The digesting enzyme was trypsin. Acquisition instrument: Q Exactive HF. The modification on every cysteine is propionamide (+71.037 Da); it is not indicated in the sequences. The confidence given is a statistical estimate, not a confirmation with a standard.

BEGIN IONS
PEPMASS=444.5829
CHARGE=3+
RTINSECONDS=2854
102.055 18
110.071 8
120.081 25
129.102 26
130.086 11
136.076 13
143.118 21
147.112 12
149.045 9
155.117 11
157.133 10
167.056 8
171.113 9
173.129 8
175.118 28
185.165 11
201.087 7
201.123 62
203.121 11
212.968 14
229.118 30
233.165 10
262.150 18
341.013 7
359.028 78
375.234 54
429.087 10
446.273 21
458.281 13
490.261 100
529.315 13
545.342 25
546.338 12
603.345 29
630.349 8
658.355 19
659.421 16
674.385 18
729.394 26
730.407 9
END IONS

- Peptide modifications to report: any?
  None.

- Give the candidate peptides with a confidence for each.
  KVMVAEALDISR (high, 99%)

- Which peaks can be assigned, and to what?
  immonium E at 102.055; y1 at 175.118; y2 at 262.150; y3 at 375.234; b4 at 458.281; y4 at 490.261; b5 at 529.315; y5 at 603.345; b6 at 658.355; y6 at 674.385; b7 at 729.394

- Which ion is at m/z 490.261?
  m/z 490.261 is due to y4, that is, the last 4 residues (DISR), charge 1+.

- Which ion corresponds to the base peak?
  The peak at m/z 490.261 is assigned to y4, which represents the last 4 residues (DISR), charge 1+.

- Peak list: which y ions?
  y1, y2, y3, y4, y5 and y6.

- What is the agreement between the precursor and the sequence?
  m/z (calc) = 444.5832; error = -0.8 ppm.